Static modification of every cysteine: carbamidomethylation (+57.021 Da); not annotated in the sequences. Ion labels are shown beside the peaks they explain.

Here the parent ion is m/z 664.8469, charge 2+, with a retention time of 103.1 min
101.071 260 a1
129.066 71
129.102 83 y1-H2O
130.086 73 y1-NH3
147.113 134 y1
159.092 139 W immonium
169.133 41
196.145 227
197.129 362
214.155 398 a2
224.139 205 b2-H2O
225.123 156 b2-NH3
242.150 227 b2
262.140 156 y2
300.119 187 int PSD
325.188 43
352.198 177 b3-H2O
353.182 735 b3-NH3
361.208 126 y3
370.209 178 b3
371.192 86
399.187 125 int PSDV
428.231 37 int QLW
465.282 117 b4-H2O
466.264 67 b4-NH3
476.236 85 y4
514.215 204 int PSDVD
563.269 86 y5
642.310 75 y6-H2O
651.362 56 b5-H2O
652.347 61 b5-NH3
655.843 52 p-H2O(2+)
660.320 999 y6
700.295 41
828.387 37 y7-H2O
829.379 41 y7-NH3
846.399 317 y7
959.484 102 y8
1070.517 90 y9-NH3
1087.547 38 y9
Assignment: QLQLWPSDVDK - confident, 99%
Formula: C60H93N15O19
Calculated monoisotopic mass: 1327.6772 Da
Precursor mass error: +1.5 ppm
Explained intensity: 87%
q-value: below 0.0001
Protein: 2',3'-cyclic-nucleotide 3'-phosphodiesterase (CNP, P09543)
Organism: Homo sapiens
Termini: one end was not made by the enzyme

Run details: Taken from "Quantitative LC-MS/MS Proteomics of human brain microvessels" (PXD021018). Biological source: Homo sapiens. Label-free quantitative proteomics of microvessels isolated from human brain samples to measure drug-metabolizing enzymes, transporters and other proteins for use in physiologically based pharmacokinetic models. The samples are individual donor brains. enzyme=trypsin. The peptide ions were fragmented by HCD; the mass spectrometer was Q Exactive HF.